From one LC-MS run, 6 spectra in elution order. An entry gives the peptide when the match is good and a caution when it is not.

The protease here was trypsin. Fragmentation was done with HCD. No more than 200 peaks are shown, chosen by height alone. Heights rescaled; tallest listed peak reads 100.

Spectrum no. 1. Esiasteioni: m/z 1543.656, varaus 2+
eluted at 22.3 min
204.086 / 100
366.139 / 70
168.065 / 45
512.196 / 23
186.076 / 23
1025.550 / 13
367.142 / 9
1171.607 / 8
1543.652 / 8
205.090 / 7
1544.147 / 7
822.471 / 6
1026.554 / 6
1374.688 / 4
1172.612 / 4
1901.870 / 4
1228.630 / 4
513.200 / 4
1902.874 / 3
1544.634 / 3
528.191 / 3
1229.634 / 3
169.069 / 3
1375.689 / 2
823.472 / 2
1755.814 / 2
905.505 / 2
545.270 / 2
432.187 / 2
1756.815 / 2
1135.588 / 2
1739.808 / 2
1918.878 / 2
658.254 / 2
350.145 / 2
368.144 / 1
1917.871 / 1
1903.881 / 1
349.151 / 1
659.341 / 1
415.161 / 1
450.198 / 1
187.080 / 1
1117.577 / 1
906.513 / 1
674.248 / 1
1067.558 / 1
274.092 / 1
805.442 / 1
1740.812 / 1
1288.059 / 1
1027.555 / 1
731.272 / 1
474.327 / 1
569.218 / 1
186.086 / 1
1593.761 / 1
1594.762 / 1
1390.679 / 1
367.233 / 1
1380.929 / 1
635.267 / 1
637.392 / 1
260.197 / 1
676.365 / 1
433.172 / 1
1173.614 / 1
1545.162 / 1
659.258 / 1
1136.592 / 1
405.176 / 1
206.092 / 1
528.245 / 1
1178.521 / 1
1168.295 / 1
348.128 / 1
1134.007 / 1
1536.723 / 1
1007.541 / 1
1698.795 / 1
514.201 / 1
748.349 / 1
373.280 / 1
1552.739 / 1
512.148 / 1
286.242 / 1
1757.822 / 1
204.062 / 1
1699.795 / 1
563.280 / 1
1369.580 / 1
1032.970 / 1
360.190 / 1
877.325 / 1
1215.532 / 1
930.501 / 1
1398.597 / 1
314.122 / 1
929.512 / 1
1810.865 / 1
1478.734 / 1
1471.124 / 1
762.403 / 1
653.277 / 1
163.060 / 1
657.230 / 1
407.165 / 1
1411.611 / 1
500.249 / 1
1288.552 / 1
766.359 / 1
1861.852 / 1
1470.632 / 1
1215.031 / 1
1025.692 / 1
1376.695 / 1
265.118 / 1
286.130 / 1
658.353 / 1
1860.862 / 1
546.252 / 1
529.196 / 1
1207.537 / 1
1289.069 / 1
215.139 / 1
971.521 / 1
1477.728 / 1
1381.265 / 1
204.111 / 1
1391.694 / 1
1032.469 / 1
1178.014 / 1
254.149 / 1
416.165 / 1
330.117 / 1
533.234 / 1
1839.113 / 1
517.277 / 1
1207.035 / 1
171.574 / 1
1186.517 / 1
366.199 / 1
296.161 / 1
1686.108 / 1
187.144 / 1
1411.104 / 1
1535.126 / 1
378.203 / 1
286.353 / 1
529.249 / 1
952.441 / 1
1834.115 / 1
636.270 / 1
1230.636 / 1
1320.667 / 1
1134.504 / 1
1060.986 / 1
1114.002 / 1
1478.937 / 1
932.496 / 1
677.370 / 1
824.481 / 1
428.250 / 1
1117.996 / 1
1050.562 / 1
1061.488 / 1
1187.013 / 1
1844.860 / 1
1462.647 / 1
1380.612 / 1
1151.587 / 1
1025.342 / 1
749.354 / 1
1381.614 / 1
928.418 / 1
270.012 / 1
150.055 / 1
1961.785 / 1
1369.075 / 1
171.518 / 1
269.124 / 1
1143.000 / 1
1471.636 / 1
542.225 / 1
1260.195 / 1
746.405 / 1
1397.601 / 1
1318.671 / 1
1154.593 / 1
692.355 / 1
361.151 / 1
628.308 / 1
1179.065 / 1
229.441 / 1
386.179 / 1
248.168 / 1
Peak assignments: 349.151 [b3 +ANY], 450.198 [b4 +T], 432.187 [b4-H2O], 545.270 [b5-H2O], 659.341 [b6-NH3], 168.065 [oxonium HexNAc-2H2O], 186.076 [oxonium HexNAc-H2O], 204.086 [oxonium HexNAc], 366.139 [oxonium HexHexNAc], 512.196 [oxonium HexHexNAcFuc], 528.191 [oxonium Hex2HexNAc], 822.471 [Y0], 1025.550 [Y1], 1171.607 [Y1+Fuc], 1228.630 [Y2], 1374.688 [Y2+Fuc], 1543.652 [precursor²⁺], 187.144 [internal TI-CO], 215.139 [internal TI], 265.118 [internal YT], 360.190 [internal YTI-H2O], 378.203 [internal YTI], 169.069 [oxonium HexNAc-2H2O isotope], 187.080 [oxonium HexNAc-H2O isotope], 205.090 [oxonium HexNAc isotope], 206.092 [oxonium HexNAc 2nd isotope], 367.142 [oxonium HexHexNAc isotope], 368.144 [oxonium HexHexNAc 2nd isotope], 513.200 [oxonium HexHexNAcFuc isotope], 514.201 [oxonium HexHexNAcFuc 2nd isotope], 529.196 [oxonium Hex2HexNAc isotope], 823.472 [Y0 isotope], 824.481 [Y0 2nd isotope], 1026.554 [Y1 isotope], 1027.555 [Y1 2nd isotope], 1172.612 [Y1+Fuc isotope], 1173.614 [Y1+Fuc 2nd isotope], 1229.634 [Y2 isotope], 1230.636 [Y2 2nd isotope], 1375.689 [Y2+Fuc isotope], 1376.695 [Y2+Fuc 2nd isotope], 1544.147 [precursor²⁺ isotope]
Proposed sequence: ANYTILK plus an N-glycan near 2264 Da; its composition is open
Reliability: very likely

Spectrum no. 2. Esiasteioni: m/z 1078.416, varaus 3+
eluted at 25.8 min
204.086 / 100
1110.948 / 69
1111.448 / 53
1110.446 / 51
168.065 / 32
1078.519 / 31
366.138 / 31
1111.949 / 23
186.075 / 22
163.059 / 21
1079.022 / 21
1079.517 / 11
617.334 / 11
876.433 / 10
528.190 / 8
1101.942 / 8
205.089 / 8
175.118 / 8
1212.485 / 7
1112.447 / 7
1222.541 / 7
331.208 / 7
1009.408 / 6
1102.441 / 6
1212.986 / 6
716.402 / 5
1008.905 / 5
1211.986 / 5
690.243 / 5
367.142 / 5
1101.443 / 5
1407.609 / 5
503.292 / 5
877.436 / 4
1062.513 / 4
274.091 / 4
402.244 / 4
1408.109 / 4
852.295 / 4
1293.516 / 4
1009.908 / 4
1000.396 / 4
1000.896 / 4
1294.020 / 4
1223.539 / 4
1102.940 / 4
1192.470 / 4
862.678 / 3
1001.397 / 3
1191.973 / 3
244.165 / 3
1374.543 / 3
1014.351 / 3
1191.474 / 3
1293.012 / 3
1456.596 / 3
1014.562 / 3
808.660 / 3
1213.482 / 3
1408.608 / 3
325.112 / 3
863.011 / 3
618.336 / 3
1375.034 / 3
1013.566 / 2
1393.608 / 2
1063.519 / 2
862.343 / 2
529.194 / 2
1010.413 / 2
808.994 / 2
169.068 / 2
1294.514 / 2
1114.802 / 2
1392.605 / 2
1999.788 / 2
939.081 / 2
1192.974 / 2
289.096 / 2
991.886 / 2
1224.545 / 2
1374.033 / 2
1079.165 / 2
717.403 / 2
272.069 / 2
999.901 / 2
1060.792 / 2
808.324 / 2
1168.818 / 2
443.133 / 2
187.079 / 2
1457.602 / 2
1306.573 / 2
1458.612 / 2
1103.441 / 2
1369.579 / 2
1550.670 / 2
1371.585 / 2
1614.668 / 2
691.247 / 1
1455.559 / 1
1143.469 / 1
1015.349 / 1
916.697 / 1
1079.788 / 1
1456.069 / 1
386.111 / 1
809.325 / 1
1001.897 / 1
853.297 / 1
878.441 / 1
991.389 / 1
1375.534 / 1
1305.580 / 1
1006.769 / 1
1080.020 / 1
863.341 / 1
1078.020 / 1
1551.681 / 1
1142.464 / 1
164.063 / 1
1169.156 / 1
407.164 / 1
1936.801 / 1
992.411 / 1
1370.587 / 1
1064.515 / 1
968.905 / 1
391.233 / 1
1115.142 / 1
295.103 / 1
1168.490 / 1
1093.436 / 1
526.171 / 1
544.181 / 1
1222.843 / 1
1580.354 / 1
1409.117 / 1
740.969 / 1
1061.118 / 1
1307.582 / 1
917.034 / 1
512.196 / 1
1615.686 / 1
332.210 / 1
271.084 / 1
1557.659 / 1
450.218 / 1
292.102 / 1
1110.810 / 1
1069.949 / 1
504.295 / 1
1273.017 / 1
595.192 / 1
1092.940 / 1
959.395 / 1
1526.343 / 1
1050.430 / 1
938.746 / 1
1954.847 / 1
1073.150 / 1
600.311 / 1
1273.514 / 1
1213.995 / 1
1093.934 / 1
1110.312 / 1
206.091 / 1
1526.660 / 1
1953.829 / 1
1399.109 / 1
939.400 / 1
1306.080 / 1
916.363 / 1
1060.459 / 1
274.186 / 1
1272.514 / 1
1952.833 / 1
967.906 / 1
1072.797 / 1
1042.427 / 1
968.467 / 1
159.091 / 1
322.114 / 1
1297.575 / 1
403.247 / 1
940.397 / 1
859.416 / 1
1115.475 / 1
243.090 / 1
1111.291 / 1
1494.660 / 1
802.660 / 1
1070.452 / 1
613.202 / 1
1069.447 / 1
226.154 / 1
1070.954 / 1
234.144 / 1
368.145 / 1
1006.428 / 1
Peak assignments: 175.118 [y1 +R], 331.208 [y3 +GV], 402.244 [y4 +A], 503.292 [y5 +T], 617.334 [y6 +N], 716.402 [y7 +V], 876.433 [y8 +C(+57.02)], 1062.513 [y9 +W], 1222.541 [y10 +C(+57.02)], 1369.579 [y11 +M(+15.99)], 1456.596 [y12 +S], 1614.668 [y14 +GT], 289.096 [b2 +QC(+57.02)], 1305.580 [y11-CH4SO], 1392.605 [y12-CH4SO], 1550.670 [y14-CH4SO], 272.069 [b2-NH3], 386.111 [b3-NH3], 443.133 [b4-NH3], 544.181 [b5-NH3], 168.065 [oxonium HexNAc-2H2O], 186.075 [oxonium HexNAc-H2O], 204.086 [oxonium HexNAc], 366.138 [oxonium HexHexNAc], 528.190 [oxonium Hex2HexNAc], 808.324 [Y2³⁺], 862.343 [Y3³⁺], 1008.905 [Y0²⁺], 1110.446 [Y1²⁺], 1211.986 [Y2²⁺], 1293.012 [Y3²⁺], 1374.033 [Y4²⁺], 169.068 [oxonium HexNAc-2H2O isotope], 187.079 [oxonium HexNAc-H2O isotope], 205.089 [oxonium HexNAc isotope], 206.091 [oxonium HexNAc 2nd isotope], 332.210 [y3 isotope], 367.142 [oxonium HexHexNAc isotope], 368.145 [oxonium HexHexNAc 2nd isotope], 403.247 [y4 isotope], 504.295 [y5 isotope], 529.194 [oxonium Hex2HexNAc isotope], 618.336 [y6 isotope], 717.403 [y7 isotope], 808.660 [Y2³⁺ isotope], 808.994 [Y2³⁺ 2nd isotope], 809.325 [Y2³⁺ 3rd isotope], 862.678 [Y3³⁺ isotope], 863.011 [Y3³⁺ 2nd isotope], 863.341 [Y3³⁺ 3rd isotope], 877.436 [y8 isotope], 878.441 [y8 2nd isotope], 1009.408 [Y0²⁺ isotope], 1009.908 [Y0²⁺ 2nd isotope], 1010.413 [Y0²⁺ 3rd isotope], 1063.519 [y9 isotope], 1064.515 [y9 2nd isotope], 1110.948 [Y1²⁺ isotope], 1111.448 [Y1²⁺ 2nd isotope], 1111.949 [Y1²⁺ 3rd isotope], 1212.485 [Y2²⁺ isotope], 1212.986 [Y2²⁺ 2nd isotope], 1213.482 [Y2²⁺ 3rd isotope], 1223.539 [y10 isotope], 1224.545 [y10 2nd isotope], 1293.516 [Y3²⁺ isotope], 1294.020 [Y3²⁺ 2nd isotope], 1294.514 [Y3²⁺ 3rd isotope], 1306.573 [y11-CH4SO isotope], 1307.582 [y11-CH4SO 2nd isotope], 1370.587 [y11 isotope], 1371.585 [y11 2nd isotope], 1374.543 [Y4²⁺ isotope], 1375.034 [Y4²⁺ 2nd isotope], 1375.534 [Y4²⁺ 3rd isotope], 1393.608 [y12-CH4SO isotope], 1457.602 [y12 isotope], 1458.612 [y12 2nd isotope], 1551.681 [y14-CH4SO isotope]
Proposed sequence: QC(+57.02)N(+1216.42)GTSM(+15.99)C(+57.02)WC(+57.02)VNTAGVR
Reliability: very likely

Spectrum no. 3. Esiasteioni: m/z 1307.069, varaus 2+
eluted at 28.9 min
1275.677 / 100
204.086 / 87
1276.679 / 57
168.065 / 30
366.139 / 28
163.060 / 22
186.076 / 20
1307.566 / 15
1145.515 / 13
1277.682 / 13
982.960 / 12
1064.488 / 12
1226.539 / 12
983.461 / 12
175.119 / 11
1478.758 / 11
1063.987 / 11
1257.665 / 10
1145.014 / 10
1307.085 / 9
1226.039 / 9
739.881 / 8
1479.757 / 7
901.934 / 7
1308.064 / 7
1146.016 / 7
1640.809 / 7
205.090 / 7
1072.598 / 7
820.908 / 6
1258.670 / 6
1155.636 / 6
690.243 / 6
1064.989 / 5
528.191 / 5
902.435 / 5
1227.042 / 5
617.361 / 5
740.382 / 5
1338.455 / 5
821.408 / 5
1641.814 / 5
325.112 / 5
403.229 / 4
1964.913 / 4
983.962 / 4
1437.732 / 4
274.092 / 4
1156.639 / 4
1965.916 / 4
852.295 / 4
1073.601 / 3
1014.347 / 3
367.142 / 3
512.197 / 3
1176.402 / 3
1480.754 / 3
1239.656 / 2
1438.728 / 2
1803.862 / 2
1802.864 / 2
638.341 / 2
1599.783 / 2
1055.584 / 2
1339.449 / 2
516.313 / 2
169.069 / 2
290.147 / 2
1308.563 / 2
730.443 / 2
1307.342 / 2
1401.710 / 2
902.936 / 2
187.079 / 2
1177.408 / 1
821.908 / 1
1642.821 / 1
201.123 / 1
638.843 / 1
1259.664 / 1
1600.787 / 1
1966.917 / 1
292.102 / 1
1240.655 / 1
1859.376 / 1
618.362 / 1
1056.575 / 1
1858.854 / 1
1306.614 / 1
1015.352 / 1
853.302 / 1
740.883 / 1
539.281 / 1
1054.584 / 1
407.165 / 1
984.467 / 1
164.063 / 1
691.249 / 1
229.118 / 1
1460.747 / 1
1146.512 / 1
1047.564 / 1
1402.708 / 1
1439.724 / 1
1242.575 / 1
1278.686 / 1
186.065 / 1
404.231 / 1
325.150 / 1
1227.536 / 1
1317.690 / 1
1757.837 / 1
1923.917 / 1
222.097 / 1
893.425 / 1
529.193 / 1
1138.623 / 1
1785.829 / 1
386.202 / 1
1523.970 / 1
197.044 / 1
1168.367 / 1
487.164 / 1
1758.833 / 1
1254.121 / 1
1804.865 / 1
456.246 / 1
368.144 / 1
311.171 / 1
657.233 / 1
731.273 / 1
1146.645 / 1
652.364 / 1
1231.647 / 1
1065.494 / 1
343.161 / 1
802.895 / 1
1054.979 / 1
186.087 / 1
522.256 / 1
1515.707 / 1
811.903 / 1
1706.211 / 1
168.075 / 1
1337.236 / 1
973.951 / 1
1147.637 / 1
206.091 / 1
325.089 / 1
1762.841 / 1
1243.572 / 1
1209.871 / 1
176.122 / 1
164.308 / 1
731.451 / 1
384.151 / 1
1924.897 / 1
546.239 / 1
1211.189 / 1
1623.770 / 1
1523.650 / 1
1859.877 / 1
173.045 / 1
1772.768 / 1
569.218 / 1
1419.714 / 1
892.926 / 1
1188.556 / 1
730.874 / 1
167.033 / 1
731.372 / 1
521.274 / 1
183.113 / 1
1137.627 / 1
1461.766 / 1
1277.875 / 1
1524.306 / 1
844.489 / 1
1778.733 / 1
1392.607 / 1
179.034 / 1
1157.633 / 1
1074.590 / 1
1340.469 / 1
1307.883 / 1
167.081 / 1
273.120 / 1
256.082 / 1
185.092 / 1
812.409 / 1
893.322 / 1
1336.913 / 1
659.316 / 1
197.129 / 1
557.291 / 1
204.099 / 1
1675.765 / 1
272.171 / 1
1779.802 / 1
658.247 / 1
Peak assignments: 175.119 [y1 +R], 290.147 [y2 +D], 403.229 [y3 +I], 516.313 [y4 +I], 617.361 [y5 +T], 730.443 [y6 +I], 539.281 [b5-H2O], 201.123 [a2], 168.065 [oxonium HexNAc-2H2O], 186.076 [oxonium HexNAc-H2O], 204.086 [oxonium HexNAc], 366.139 [oxonium HexHexNAc], 528.191 [oxonium Hex2HexNAc], 638.341 [Y1²⁺], 739.881 [Y2²⁺], 820.908 [Y3²⁺], 901.934 [Y4²⁺], 982.960 [Y5²⁺], 1072.598 [Y0], 1275.677 [Y1], 1478.758 [Y2], 1640.809 [Y3], 1802.864 [Y4], 1964.913 [Y5], 229.118 [internal ID], 169.069 [oxonium HexNAc-2H2O isotope], 176.122 [y1 isotope], 187.079 [oxonium HexNAc-H2O isotope], 205.090 [oxonium HexNAc isotope], 206.091 [oxonium HexNAc 2nd isotope], 367.142 [oxonium HexHexNAc isotope], 368.144 [oxonium HexHexNAc 2nd isotope], 404.231 [y3 isotope], 529.193 [oxonium Hex2HexNAc isotope], 618.362 [y5 isotope], 638.843 [Y1²⁺ isotope], 740.382 [Y2²⁺ isotope], 740.883 [Y2²⁺ 2nd isotope], 821.408 [Y3²⁺ isotope], 821.908 [Y3²⁺ 2nd isotope], 902.435 [Y4²⁺ isotope], 902.936 [Y4²⁺ 2nd isotope], 983.461 [Y5²⁺ isotope], 983.962 [Y5²⁺ 2nd isotope], 984.467 [Y5²⁺ 3rd isotope], 1073.601 [Y0 isotope], 1276.679 [Y1 isotope], 1277.682 [Y1 2nd isotope], 1278.686 [Y1 3rd isotope], 1479.757 [Y2 isotope], 1480.754 [Y2 2nd isotope], 1641.814 [Y3 isotope], 1642.821 [Y3 2nd isotope], 1803.862 [Y4 isotope], 1804.865 [Y4 2nd isotope], 1965.916 [Y5 isotope], 1966.917 [Y5 2nd isotope]
Proposed sequence: EVNITIIDR with an N-glycan of about 1541 Da, composition not settled
Reliability: very likely

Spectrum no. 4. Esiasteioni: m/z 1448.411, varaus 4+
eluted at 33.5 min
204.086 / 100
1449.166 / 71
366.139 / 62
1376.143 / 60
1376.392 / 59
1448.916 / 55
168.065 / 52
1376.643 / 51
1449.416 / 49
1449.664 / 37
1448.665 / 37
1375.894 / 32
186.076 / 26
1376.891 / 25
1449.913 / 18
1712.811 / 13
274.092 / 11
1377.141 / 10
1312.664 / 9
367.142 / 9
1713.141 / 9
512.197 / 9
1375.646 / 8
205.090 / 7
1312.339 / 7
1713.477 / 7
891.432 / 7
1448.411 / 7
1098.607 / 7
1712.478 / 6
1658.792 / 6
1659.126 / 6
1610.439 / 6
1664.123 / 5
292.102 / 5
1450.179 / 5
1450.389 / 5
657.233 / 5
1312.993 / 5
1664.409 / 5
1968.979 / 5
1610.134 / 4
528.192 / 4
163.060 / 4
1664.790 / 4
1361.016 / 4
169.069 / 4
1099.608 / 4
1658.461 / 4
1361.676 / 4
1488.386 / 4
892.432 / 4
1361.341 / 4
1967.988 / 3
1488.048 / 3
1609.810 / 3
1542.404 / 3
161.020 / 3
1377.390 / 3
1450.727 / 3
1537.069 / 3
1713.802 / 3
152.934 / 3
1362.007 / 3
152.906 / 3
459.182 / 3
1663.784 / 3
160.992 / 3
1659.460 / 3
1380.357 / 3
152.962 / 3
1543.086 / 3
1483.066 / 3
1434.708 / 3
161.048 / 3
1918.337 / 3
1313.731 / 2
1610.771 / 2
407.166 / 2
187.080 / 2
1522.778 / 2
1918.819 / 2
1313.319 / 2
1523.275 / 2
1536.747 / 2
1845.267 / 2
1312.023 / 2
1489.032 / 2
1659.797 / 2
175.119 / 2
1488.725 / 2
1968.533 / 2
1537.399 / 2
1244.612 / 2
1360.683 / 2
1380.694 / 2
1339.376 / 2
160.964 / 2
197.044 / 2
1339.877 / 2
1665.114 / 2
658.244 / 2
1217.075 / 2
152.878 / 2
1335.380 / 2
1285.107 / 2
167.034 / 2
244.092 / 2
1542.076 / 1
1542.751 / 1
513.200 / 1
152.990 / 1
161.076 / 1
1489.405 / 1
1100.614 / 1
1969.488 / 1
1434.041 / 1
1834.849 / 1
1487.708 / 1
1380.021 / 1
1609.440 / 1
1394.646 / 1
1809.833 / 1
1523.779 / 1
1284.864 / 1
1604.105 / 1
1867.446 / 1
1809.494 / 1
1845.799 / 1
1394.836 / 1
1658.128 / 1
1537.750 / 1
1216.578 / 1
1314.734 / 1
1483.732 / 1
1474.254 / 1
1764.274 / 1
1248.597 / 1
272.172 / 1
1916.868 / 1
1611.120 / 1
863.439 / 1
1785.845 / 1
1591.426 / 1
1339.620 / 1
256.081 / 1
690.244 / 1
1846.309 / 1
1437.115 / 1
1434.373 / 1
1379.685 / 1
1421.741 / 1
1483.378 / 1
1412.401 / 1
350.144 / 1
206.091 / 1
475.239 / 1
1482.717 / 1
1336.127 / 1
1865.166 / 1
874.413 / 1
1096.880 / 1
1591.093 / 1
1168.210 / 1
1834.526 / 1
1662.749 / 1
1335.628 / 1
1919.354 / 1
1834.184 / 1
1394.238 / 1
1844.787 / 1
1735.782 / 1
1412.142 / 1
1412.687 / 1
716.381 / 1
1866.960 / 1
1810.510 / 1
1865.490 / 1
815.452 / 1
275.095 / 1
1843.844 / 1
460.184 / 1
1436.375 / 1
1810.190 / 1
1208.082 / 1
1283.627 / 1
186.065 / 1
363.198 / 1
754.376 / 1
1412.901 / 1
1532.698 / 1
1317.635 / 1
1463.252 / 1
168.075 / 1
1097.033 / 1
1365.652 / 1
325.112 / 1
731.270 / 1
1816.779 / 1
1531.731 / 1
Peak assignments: 175.119 [y1 +R], 475.239 [y3 +NW], 1098.607 [y9], 1313.731 [y11 +SK], 244.092 [b2 +DQ], 459.182 [b4 +NT], 891.432 [b8], 863.439 [a8], 168.065 [oxonium HexNAc-2H2O], 186.076 [oxonium HexNAc-H2O], 204.086 [oxonium HexNAc], 274.092 [oxonium NeuAc-H2O], 292.102 [oxonium NeuAc], 366.139 [oxonium HexHexNAc], 512.197 [oxonium HexHexNAcFuc], 528.192 [oxonium Hex2HexNAc], 657.233 [oxonium HexHexNAcNeuAc], 1360.683 [Y1+Fuc³⁺], 1379.685 [Y2³⁺], 1487.708 [Y4³⁺], 1448.411 [precursor⁴⁺], 169.069 [oxonium HexNAc-2H2O isotope], 187.080 [oxonium HexNAc-H2O isotope], 205.090 [oxonium HexNAc isotope], 206.091 [oxonium HexNAc 2nd isotope], 275.095 [oxonium NeuAc-H2O isotope], 367.142 [oxonium HexHexNAc isotope], 460.184 [b4 isotope], 513.200 [oxonium HexHexNAcFuc isotope], 892.432 [b8 isotope], 1099.608 [y9 isotope], 1100.614 [y9 2nd isotope], 1314.734 [y11 isotope], 1361.016 [Y1+Fuc³⁺ isotope], 1361.341 [Y1+Fuc³⁺ 2nd isotope], 1361.676 [Y1+Fuc³⁺ 3rd isotope], 1380.021 [Y2³⁺ isotope], 1380.357 [Y2³⁺ 2nd isotope], 1380.694 [Y2³⁺ 3rd isotope], 1448.665 [precursor⁴⁺ isotope], 1448.916 [precursor⁴⁺ 2nd isotope], 1449.166 [precursor⁴⁺ 3rd isotope], 1488.048 [Y4³⁺ isotope], 1488.386 [Y4³⁺ 2nd isotope], 1488.725 [Y4³⁺ 3rd isotope]
Proposed sequence: DQNTPVVHPPPTPGSC(+57.02)GHGGVVN(+2059.73)ISKPSVVQLNWR
Reliability: very likely

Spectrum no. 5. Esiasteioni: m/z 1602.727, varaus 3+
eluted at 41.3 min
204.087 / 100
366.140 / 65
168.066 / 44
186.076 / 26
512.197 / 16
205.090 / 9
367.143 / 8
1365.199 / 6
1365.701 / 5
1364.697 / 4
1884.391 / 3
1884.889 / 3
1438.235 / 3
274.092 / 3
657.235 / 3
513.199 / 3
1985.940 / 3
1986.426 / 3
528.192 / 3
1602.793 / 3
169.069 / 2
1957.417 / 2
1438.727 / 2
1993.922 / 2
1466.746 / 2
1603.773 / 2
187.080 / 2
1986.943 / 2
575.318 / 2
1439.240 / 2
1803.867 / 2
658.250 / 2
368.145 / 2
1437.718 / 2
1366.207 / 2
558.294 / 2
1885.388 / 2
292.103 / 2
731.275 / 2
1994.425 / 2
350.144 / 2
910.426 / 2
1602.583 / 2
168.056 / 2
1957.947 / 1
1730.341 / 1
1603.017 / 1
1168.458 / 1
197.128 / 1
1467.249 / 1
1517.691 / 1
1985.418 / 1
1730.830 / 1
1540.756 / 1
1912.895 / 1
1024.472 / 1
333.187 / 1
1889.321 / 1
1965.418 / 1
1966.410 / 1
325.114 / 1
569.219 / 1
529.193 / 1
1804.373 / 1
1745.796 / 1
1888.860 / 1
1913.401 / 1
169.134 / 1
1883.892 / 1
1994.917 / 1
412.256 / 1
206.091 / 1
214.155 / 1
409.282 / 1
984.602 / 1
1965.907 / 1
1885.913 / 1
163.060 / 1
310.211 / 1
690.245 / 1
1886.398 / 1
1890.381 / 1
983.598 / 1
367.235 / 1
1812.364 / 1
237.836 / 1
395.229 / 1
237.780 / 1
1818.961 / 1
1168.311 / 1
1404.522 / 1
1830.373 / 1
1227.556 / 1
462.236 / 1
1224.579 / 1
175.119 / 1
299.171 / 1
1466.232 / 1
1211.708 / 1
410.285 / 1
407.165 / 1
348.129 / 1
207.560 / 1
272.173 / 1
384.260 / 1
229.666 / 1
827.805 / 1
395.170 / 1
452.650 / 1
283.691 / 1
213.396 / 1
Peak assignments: none made
Proposed sequence: none found

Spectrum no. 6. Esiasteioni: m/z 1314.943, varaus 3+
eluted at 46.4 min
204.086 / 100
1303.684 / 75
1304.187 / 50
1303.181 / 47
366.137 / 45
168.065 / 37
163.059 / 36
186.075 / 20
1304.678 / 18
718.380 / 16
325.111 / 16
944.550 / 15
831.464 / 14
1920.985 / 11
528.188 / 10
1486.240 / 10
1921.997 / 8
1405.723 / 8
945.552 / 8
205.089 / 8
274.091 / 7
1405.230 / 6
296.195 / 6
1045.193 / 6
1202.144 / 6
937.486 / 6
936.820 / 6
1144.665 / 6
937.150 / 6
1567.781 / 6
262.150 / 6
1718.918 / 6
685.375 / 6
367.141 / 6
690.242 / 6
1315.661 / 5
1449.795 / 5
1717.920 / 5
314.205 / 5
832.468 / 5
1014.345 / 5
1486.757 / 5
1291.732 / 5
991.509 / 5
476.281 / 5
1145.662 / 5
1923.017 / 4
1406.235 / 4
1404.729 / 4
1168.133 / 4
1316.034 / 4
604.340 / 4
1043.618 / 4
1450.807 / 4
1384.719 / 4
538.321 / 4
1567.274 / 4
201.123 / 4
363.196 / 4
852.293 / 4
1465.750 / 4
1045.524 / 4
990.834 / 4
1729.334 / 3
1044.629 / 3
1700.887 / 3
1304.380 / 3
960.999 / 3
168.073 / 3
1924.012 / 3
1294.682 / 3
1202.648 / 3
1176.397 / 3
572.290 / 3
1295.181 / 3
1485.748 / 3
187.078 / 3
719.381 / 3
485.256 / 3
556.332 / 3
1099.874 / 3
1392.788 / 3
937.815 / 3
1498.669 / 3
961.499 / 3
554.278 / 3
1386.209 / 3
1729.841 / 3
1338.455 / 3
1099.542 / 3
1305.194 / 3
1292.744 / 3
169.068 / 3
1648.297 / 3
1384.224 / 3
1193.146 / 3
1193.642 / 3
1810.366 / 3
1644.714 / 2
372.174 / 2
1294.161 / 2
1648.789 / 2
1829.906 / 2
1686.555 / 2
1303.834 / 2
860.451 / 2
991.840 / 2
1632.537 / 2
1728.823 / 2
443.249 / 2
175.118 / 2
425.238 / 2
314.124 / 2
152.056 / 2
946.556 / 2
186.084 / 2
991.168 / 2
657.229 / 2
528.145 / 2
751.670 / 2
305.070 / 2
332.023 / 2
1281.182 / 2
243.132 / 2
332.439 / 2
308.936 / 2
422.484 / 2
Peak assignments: 175.118 [y1 +R], 262.150 [y2 +S], 363.196 [y3 +T], 476.281 [y4 +L], 604.340 [y5 +Q], 718.380 [y6 +N], 831.464 [y7 +L], 944.550 [y8 +I], 1043.618 [y9 +V], 1144.665 [y10 +T], 1291.732 [y11 +F], 1392.788 [y12 +T], 1449.795 [y13 +G], 1717.920 [y16 +PGN], 201.123 [b2 +LS], 314.205 [b3 +L], 556.332 [b5 +LE], 685.375 [b6 +E], 1700.887 [y16-NH3], 296.195 [b3-H2O], 538.321 [b5-H2O], 168.065 [oxonium HexNAc-2H2O], 186.075 [oxonium HexNAc-H2O], 204.086 [oxonium HexNAc], 366.137 [oxonium HexHexNAc], 528.188 [oxonium Hex2HexNAc], 936.820 [Y2³⁺], 990.834 [Y3³⁺], 1303.181 [Y1²⁺], 1404.729 [Y2²⁺], 1485.748 [Y3²⁺], 243.132 [internal LE], 372.174 [internal LEE], 443.249 [internal SLLE], 485.256 [internal LLEE], 169.068 [oxonium HexNAc-2H2O isotope], 187.078 [oxonium HexNAc-H2O isotope], 205.089 [oxonium HexNAc isotope], 367.141 [oxonium HexHexNAc isotope], 719.381 [y6 isotope], 832.468 [y7 isotope], 937.150 [Y2³⁺ isotope], 937.486 [Y2³⁺ 2nd isotope], 937.815 [Y2³⁺ 3rd isotope], 945.552 [y8 isotope], 946.556 [y8 2nd isotope], 991.168 [Y3³⁺ isotope], 991.509 [Y3³⁺ 2nd isotope], 991.840 [Y3³⁺ 3rd isotope], 1044.629 [y9 isotope], 1145.662 [y10 isotope], 1292.744 [y11 isotope], 1303.684 [Y1²⁺ isotope], 1304.187 [Y1²⁺ 2nd isotope], 1304.678 [Y1²⁺ 3rd isotope], 1405.230 [Y2²⁺ isotope], 1405.723 [Y2²⁺ 2nd isotope], 1406.235 [Y2²⁺ 3rd isotope], 1450.807 [y13 isotope], 1486.240 [Y3²⁺ isotope], 1718.918 [y16 isotope]
Proposed sequence: LSLLEEPGN(+1540.53)GTFTVILNQLTSR
Reliability: very likely